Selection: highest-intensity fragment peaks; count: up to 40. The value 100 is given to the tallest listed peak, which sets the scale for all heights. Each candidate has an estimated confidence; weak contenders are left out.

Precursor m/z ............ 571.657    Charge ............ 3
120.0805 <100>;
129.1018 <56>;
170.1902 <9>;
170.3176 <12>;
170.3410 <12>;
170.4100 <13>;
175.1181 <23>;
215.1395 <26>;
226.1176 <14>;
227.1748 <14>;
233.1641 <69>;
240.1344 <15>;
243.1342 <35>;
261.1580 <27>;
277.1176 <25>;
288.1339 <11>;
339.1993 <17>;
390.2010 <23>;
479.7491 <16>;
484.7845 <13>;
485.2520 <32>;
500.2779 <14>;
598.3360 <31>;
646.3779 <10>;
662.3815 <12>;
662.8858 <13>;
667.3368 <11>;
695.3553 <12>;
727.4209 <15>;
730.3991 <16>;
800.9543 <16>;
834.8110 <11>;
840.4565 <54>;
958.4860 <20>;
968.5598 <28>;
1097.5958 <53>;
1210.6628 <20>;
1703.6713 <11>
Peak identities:
| m/z | ion |
|---|---|
| 175.1181 | y1 |
| 485.2520 | y3 |
| 598.3360 | y4 |
| 840.4565 | y6 |
| 968.5598 | y7 |
| 484.7845 | y7++ |
| 1097.5958 | y8 |
| 1210.6628 | y9 |
| 662.3815 | y10++ |
| 261.1580 | b2 |
| 390.2010 | b3 |
| 233.1641 | a2 |
| 215.1395 | int. EL-CO |
| 227.1748 | int. LL |
| 243.1342 | int. EL |
| 277.1176 | int. FE |
| 120.0805 | immonium F |
| 662.8858 | y10++ iso1 |
Proposed peptide: LFELLEKEILFYR
Chance of being right: 99%
Modifications: none | Intensity explained: 66% | Backbone bonds with an ion: 9 of 12 | Organism: Homo sapiens | Neutral mass: 1711.949 Da

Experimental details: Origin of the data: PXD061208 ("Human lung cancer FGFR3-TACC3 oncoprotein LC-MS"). Organism(s): Homo sapiens. RIPA lysis, anti-FLAG M2 bead immunoprecipitation, FASP trypsin digestion; nanoLC (C18, 60 min gradient) on Orbitrap Exploris 480 with FAIMS (-40/-60 V), DDA HCD, label-free. Recorded for this sample: strain: A549; material: cell lysate immunoprecipitate; genotype: FGFR3 overexpression; extract: anti-FLAG immunoprecipitation. Proteolysis: trypsin. MS/MS on Orbitrap Exploris 480, fragmentation by HCD.